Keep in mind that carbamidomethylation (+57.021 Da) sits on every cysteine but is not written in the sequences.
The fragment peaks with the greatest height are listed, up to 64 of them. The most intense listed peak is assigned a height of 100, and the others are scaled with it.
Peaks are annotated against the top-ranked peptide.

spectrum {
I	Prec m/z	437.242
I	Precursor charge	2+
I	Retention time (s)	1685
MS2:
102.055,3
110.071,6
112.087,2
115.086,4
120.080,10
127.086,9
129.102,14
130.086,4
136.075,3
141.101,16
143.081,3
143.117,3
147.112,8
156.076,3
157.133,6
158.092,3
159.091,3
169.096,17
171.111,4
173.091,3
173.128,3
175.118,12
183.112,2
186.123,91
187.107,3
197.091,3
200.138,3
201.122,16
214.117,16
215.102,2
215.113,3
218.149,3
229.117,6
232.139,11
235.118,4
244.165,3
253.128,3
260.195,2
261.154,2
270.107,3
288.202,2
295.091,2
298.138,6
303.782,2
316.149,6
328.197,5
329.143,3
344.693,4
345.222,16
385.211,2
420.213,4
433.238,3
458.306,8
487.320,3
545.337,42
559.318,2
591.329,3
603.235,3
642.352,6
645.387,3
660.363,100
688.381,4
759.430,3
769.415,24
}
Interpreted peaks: 175.118: y1 +R | 232.139: y2 +G | 345.222: y3 +I | 458.306: y4 +I | 545.337: y5 +S | 660.363: y6 +D | 759.430: y7 +V | 214.117: b2 +NV | 329.143: b3 +D | 158.092: y1-NH3 | 215.113: y2-NH3 | 328.197: y3-NH3 | 197.091: b2-NH3 | 186.123: a2 | 143.117: int. IG-CO | 171.111: int. IG | 173.128: int. SI-CO | 183.112: int. SI-H2O | 187.107: int. VD-CO | 201.122: int. SI | 215.102: int. VD | 298.138: int. DSI-H2O | 316.149: int. DSI | 112.087: imm. R-NH3
Suggested sequence: NVDSIIGR (99%)
PTMs: none
Formula: C36H64N12O13
Calculated mass: 872.4716 Da
Bonds covered: 7 of 7
From protein: Serine/threonine-protein phosphatase (LOC116287876, A0A6P8HCM8)
Neutral mass: 872.469 Da
Residues whose order the peaks leave open: none

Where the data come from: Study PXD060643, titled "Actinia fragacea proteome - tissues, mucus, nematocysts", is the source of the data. The biological source of the sample is Actinia fragacea. Conditions of this sample: extract: SDT buffer protein extract, trypsin digest. The proteins were cleaved with trypsin. Data were collected with HCD fragmentation on Q Exactive HF.